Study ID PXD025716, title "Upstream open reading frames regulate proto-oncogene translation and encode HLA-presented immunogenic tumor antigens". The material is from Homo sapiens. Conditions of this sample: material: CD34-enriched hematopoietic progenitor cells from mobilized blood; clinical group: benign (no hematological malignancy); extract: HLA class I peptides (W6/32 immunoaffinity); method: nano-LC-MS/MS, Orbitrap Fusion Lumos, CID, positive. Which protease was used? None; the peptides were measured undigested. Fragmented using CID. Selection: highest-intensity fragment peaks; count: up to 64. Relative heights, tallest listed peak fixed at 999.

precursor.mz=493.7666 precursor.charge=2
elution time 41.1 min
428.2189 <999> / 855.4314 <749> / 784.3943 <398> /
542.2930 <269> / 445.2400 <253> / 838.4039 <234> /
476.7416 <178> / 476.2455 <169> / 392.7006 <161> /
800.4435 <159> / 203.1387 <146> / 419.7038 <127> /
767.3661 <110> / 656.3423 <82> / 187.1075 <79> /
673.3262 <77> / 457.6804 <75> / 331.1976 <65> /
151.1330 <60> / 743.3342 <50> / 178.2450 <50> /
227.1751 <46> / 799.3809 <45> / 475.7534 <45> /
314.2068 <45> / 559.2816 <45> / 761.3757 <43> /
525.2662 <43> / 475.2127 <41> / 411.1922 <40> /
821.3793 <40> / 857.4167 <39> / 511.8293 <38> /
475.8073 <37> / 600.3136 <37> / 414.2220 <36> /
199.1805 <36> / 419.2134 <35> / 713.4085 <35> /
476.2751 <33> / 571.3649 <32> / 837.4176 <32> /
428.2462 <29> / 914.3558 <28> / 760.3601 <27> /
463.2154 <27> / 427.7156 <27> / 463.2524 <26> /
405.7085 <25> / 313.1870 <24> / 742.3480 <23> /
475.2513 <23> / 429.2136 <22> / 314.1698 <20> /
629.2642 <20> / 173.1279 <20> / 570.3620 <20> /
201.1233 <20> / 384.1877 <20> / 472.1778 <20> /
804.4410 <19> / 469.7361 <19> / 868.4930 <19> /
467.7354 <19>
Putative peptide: LLSNNNQAL, 0.99
Modifications: none
Formula: C41H71N13O15
Calculated monoisotopic mass: 985.5193 Da
Precursor mass error: -0.6 ppm
Explained intensity: 49%
Bond coverage: 7 of 8
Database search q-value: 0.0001
Protein: Ras GTPase-activating protein-binding protein 1 (G3BP1, Q13283)
Protein positions: 97-105
Organism: Homo sapiens
Neutral mass: 985.519 Da
Identified fragments: int LS-CO at 173.13 | a2+ at 199.18 | int LS at 201.12 | y2+ at 203.14 | b2+ at 227.18 | y3-H2O+ at 313.19 | y3-NH3+ at 314.17 | b3+ at 314.21 | y3+ at 331.20 | b4+ at 428.25 | y4+ at 445.24 | b5-NH3+ at 525.27 | b5+ at 542.29 | y5+ at 559.28 | b6+ at 656.34 | y6+ at 673.33 | y7-H2O+ at 742.35 | y7-NH3+ at 743.33 | y7+ at 760.36 | b7-NH3+ at 767.37 | b7+ at 784.39 | b8-H2O+ at 837.42 | b8-NH3+ at 838.40 | b8+ at 855.43